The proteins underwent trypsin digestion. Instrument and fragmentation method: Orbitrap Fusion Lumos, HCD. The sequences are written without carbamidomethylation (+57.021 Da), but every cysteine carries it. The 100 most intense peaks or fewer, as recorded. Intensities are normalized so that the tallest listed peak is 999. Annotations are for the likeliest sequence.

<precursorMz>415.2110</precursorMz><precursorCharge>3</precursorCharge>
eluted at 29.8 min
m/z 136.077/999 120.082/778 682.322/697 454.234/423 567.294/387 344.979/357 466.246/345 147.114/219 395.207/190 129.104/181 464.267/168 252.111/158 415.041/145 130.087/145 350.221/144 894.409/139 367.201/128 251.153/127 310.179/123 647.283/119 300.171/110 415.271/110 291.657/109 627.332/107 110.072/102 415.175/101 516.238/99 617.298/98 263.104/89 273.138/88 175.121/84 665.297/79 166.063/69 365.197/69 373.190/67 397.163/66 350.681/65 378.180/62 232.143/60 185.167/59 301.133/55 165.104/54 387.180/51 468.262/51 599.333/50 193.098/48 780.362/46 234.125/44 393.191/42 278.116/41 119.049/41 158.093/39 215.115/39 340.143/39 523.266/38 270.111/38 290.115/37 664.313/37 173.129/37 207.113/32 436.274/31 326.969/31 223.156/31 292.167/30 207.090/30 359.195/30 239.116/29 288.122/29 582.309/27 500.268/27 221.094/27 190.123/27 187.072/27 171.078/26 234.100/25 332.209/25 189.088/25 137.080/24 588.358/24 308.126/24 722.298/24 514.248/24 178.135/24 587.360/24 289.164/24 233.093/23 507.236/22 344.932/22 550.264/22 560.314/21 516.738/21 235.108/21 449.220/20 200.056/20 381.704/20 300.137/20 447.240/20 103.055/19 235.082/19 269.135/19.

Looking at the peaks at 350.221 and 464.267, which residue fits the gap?
The gap equals 114.046 and corresponds to asparagine (N), which has a residue mass of 114.043.

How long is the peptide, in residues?
10 residues in total.

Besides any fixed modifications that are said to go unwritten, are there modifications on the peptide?
No modifications to list.

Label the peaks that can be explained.
136.077 Imm-Y; 454.234 y4; 147.114 y1; 129.104 y1-H2O; 464.267 b4; 130.087 y1-NH3; 350.221 b3; 894.409 y7; 367.201 y3; 310.179 y2; 627.332 b5; 110.072 Imm-H; 415.175 int HNY; 516.238 y8++; 617.298 y5; 365.197 int IHN; 185.167 a2; 599.333 a5; 780.362 y6; 290.115 int YSG-H2O; 436.274 a4; 292.167 y2-H2O; 332.209 b3-H2O; 137.080 Imm-Y M+1; 308.126 int YSG; 507.236 y8-H2O++; 516.738 y8++ M+1; 447.240 b4-NH3

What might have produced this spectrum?
VIHNYYSGYK
P(correct): 85%
Competing matches: VLHNYYSGYK - 10%
The sequence fits with Ile and with Leu.
Looks chimeric with: FDTAYGR [z=2] - 175.121 y1; 232.143 y2; 263.104 b2; 395.207 y3; 466.246 y4; 567.294 y5; 682.322 y6